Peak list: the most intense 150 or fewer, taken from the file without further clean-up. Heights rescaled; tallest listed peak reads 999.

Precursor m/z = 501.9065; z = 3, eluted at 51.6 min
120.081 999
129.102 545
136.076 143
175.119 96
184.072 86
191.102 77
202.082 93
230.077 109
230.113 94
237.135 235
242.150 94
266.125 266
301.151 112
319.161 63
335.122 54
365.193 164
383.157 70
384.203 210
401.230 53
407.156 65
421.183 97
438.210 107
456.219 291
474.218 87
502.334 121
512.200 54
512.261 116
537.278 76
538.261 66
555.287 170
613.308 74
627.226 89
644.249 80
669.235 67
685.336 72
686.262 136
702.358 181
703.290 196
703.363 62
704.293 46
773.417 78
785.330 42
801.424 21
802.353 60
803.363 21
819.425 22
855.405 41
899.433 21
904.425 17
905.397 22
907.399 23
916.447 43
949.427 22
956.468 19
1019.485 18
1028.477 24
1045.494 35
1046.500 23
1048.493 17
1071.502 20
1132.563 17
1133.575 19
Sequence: NDTKEDVFVHQTA 0.99
Formula: C64H98N18O24
Monoisotopic mass: 1502.7001 Da
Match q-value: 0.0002
Precursor neutral mass: 1502.698 Da
Stretches of unproven order: N1-D2, T3-K4, T12-A13
Explained peaks: immonium F 120.08, y2+ 191.10, a2+ 202.08, b2+ 230.08, b4++ 230.11, internal VH 237.14, internal HQ 266.13, y3-H2O+ 301.15, y3+ 319.16, internal VHQ 365.19, internal FVH 384.20, y4-H2O+ 438.21, y4+ 456.22, internal DTKE 474.22, internal FVHQ 512.26, y5-H2O+ 537.28, y5-NH3+ 538.26, y5+ 555.29, y6-NH3+ 685.34, b6-NH3+ 686.26, y6+ 702.36, b6+ 703.29, y6+ M+1 703.36, b6+ M+1 704.29, b7-NH3+ 785.33, y7+ 801.42, b7+ 802.35, b7+ M+1 803.36, y8+ 916.45, b8+ 949.43, y9+ 1045.49, y9+ M+1 1046.50, b9+ 1048.49

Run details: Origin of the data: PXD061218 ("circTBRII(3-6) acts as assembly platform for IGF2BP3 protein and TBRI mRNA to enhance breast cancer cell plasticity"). The sample derives from Homo sapiens. Conditions of this sample: strain: MDA-MB-231; material: cell lysate; extract: RNA pull-down with biotinylated antisense probe, on-bead tryptic digest. The sample was digested using trypsin. Tandem mass spectra were obtained on Orbitrap Exploris 480 by means of HCD fragmentation.